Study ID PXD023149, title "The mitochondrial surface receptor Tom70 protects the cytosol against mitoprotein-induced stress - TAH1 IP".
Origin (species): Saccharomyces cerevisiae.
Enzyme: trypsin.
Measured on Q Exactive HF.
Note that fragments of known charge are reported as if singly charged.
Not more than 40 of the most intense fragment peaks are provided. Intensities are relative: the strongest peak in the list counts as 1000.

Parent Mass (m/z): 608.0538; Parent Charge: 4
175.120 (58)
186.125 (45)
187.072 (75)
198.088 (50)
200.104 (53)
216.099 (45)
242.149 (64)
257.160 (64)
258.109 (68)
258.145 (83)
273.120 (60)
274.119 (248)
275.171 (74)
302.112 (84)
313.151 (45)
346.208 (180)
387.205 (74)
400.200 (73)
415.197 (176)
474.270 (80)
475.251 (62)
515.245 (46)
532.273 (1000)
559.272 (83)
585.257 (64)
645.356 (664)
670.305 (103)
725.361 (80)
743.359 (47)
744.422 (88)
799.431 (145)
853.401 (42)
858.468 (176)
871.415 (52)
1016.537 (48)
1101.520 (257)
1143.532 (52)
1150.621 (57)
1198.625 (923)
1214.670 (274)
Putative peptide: N(-nh3)GFIQSLKDDPSQSANVLGEAQK
Chance of being right: 65%
Alternatives: NGFIQ(-nh3)SLKDDPSQSANVLGEAQK - 5%
Assigned peaks for the leading candidate: 187.07 = int(GE), 198.09 = int(QS-H2O), 200.10 = int(AQ), 216.10 = int(QS), 242.15 = int(IQ), 257.16 = y2-H2O, 258.11 = int(GEA), 258.15 = y2-NH3, 273.12 = int(SAN), 274.12 = a3, 275.17 = y2, 302.11 = b3, 313.15 = int(PSQ), 346.21 = y3, 387.21 = a4, 415.20 = b4, 475.25 = y4, 515.25 = y5-NH3, 532.27 = y5, 645.36 = y6, 725.36 = b7-H2O, 744.42 = y7, 858.47 = y8, 1016.54 = y10, 1101.52 = b10